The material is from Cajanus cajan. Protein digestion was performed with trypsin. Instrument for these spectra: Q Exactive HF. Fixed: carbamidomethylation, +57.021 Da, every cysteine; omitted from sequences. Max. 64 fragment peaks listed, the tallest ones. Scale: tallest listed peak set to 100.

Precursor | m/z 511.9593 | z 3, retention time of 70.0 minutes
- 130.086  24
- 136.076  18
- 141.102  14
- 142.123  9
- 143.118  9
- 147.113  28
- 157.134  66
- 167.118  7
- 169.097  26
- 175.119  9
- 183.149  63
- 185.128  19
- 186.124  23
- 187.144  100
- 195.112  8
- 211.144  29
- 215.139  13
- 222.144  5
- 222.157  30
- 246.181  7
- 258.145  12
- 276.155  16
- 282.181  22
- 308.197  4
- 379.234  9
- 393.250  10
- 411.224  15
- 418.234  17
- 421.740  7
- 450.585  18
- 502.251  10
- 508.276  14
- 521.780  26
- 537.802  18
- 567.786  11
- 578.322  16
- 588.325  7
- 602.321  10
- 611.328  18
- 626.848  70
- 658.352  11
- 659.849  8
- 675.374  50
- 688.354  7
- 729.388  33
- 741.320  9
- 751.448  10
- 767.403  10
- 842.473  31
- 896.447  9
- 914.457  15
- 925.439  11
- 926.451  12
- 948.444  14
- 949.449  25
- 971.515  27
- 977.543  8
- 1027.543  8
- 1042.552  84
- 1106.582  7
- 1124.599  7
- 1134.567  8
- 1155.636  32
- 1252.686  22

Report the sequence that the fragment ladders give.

The precursor ion at m/z 511.9593 carries charge 3+, so its neutral mass is 1532.856 Da.

Starting from water plus a proton (19.018), the y series reads from the C-terminus:
y1 147.113: +128.095 = K
y2 276.155: +129.042 = E
y4 502.251: +226.096 = a gap that fits E + P (order open)
y5 658.352: +156.101 = R
y6 729.388: +71.036 = A
y7 842.473: +113.085 = L/I
y8 971.515: +129.042 = E
y9 1042.552: +71.037 = A
y10 1155.636: +113.084 = L/I
y11 1252.686: +97.050 = P
Mass difference, last y ion to MH+: 281.18 = a gap, left open

b fragments, read from the N-terminus, starting with one proton (1.007):
b2 185.128: +184.121 = a gap that fits A + L/I (order open)
b3 282.181: +97.053 = P
b4 379.234: +97.053 = P

Result: {184.121}PPLAELAR{226.096}EK, incomplete where a mass is shown. Any L could be I.

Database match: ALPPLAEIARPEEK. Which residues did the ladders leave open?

The gap of 184.121 is AL, calculated 184.121.
The gap of 226.096 is PE, calculated 226.095.
Total: 1532.856 Da calculated, 1532.856 Da from the precursor.

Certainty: firm, 99%
Assignments: y9 (1042.552); y11^2+ (626.848); a2 (157.134); LP-CO internal (183.149); y12^2+ (675.374); y6 (729.388); y10 (1155.636); y7 (842.473); LP internal (211.144); y1 (147.113); y8 (971.515); y9^2+ (521.780); y1-NH3 (130.086); y11 (1252.686); b3 (282.181); b2 (185.128); y12^3+ (450.585); y11^3+ (418.234); y10^2+ (578.322); y2 (276.155); PLAE internal (411.224); PPLAE internal (508.276); y2-H2O (258.145); y5 (658.352); y4 (502.251); b4 (379.234); PP internal (195.112); b2-H2O (167.118); y7^2+ (421.740); LPP internal (308.197)